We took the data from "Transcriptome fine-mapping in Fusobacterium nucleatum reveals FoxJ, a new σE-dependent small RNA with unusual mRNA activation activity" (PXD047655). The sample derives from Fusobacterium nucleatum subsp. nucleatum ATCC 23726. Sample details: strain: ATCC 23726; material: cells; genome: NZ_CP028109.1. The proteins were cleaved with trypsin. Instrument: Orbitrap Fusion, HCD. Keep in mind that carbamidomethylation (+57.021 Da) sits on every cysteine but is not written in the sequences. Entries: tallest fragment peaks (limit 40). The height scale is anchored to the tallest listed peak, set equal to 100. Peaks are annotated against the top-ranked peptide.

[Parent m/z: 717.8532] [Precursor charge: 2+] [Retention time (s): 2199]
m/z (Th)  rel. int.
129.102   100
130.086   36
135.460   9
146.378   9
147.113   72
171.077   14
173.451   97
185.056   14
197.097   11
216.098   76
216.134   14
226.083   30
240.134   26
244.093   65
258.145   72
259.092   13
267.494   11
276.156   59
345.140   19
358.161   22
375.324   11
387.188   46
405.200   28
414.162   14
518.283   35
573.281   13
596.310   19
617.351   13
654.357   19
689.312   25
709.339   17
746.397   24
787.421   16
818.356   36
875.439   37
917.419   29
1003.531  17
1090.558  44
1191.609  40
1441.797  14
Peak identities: y1 147.113, y2 276.156, y3 405.200, y4 518.283, y5 617.351, y6 746.397, y7 875.439, y8 1003.531, y9 1090.558, y10 1191.609, y10++ 596.310, b2 244.093, b3 345.140, b6 689.312, b7 818.356, b8 917.419, y1-H2O 129.102, y1-NH3 130.086, y2-H2O 258.145, y3-H2O 387.188, b2-H2O 226.083, b4-H2O 414.162, a2 216.098, parent-NH3++ 709.339, int. SK 216.134, int. EE 259.092, int. EEV 358.161
Assignment: NETSKEEVIEEK - almost certain
PTMs: none; Elemental formula: C59H99N15O26; Monoisotopic mass: 1433.6886 Da; Precursor error: +2.3 ppm; Share of listed intensity explained: 79%; Bonds covered: 10 of 11; From protein: BMC domain protein (pduA, D5RF35); Organism: Fusobacterium nucleatum; Neutral mass: 1433.692 Da; Order taken from the database: N1-E2